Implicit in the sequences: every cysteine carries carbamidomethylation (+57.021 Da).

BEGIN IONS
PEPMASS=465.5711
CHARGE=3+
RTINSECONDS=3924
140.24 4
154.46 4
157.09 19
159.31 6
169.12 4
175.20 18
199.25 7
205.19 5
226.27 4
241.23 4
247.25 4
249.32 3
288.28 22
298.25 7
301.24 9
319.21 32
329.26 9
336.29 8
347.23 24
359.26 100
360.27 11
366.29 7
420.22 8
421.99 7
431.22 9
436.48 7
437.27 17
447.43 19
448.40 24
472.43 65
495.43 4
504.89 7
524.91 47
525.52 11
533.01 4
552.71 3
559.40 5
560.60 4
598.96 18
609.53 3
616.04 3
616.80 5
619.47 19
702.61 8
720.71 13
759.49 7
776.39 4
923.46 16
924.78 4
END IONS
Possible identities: {"CWGRDTFIALR": "very strong"}
Elemental formula: C62H95N19O16S
Theoretical neutral mass: 1393.6925 Da
Mass error: -0.7 ppm
Explained intensity: 60%
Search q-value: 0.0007
Neutral mass: 1393.691 Da
Assignments:
- 157.09: y1-H2O
- 159.31: Imm-W
- 175.20: y1
- 288.28: y2
- 319.21: a2
- 329.26: b5-H2O++ or b2-H2O
- 347.23: b2
- 359.26: y3
- 360.27: y3 13C
- 472.43: y4
- 524.91: y9++
- 619.47: y5
- 776.39: b6
- 923.46: b7

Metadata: The six runs appear to be processed protein search outputs from a series of related acquisitions on one instrument. Proteins were subjected to digestion with trypsin. Fragment tolerance: 0.5 m/z.